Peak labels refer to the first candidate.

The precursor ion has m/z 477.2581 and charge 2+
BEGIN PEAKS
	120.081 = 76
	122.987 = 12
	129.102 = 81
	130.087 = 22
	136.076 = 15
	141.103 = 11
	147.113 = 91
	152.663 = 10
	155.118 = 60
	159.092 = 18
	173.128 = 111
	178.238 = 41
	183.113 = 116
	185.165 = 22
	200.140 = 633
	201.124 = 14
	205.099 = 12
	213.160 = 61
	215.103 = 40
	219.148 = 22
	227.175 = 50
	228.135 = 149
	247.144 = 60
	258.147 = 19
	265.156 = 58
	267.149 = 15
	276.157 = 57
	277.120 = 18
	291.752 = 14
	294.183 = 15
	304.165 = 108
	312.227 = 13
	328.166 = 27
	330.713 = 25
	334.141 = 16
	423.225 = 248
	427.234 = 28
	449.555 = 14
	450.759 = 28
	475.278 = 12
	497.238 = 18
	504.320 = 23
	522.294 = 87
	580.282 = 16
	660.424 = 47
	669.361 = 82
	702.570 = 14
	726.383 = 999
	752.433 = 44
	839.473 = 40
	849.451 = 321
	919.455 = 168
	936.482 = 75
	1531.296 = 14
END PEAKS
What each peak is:
y1 +K	147.11
y2 +E	276.16
y3 +F	423.23
y4 +V	522.29
y5 +F	669.36
y6 +G	726.38
y7 +L	839.47
b2 +NL	228.14
y1-H2O	129.10
y1-NH3	130.09
y2-H2O	258.15
a2	200.14
internal GF	205.10
internal FV-CO	219.15
internal FV	247.14
internal FE	277.12
internal GFV	304.17
immonium F	120.08
Candidate sequences:
1. NLGFVFEK | confident, 99%
Explained intensity: 64%; Backbone bonds with an ion: 7 of 7; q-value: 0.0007; Protein: Centromere protein I-like (LOC113493137, A0A7E5VES4); Residues: 602-609; Residues the ladder does not order: none

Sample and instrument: Organisms in this study: Spodoptera frugiperda and Trichoplusia ni. Experimental condition: strain: High Five; material: cells; extract: tryptic peptides, high pH reversed-phase prefractionated; method: MaxQuant Andromeda peak list, HCD FTMS. Digest: trypsin. Charge deconvolution was applied to those fragments whose charge was readable.